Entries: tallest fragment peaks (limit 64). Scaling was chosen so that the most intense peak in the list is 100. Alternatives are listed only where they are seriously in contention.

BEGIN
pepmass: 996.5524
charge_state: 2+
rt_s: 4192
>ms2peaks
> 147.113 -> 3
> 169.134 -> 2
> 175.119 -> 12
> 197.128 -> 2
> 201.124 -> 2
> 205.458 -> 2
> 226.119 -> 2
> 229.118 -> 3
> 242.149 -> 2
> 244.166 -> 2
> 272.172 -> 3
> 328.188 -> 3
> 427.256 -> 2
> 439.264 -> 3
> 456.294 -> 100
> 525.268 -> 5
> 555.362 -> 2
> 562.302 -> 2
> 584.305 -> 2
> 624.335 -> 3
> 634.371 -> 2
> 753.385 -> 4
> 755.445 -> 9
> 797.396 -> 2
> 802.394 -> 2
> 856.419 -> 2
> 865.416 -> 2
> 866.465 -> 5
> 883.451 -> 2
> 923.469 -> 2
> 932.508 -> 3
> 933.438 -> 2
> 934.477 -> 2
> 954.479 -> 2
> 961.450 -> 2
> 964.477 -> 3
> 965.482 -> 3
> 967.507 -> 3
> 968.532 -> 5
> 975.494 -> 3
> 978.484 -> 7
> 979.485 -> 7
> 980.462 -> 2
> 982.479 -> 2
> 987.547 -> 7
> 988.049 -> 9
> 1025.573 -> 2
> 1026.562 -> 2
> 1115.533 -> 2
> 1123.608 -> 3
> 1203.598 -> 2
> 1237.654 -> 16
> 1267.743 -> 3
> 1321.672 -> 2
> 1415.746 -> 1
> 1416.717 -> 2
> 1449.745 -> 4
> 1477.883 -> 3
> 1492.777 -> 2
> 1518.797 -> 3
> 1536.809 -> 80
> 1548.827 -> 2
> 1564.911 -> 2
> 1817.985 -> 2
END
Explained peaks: 175.12 (y1); 201.12 (a2); 229.12 (b2); 328.19 (b3); 427.26 (b4); 439.26 (y4-NH3); 456.29 (y4); 755.45 (y7); 967.51 (y9); 987.55 (p-H2O++); 988.05 (p-NH3++); 1025.57 (b10); 1123.61 (y10); 1237.65 (b12); 1321.67 (y12-NH3); 1449.75 (y14-NH3); 1518.80 (b15-H2O); 1536.81 (b15); 1548.83 (y15-NH3); 1817.99 (b18)
Putative peptide: EVVVVGATNRPDALDPALR - 90%
Modifications: none; Theoretical neutral mass: 1991.0800 Da; Matched intensity: 71%; Backbone bonds with an ion: 8 of 18; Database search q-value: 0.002; From protein: ATPase family gene 2 protein homolog B (AFG2B, Q9BVQ7); Species: Homo sapiens; Precursor neutral mass: 1991.090 Da; Residues the ladder does not order: E1-V2, V5-N9, P11-D12, A13-D15, P16-L18

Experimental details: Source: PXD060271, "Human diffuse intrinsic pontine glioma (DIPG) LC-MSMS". The sample comes from Homo sapiens. Proteolysis was carried out with trypsin. These are HCD spectra acquired on Q Exactive HF.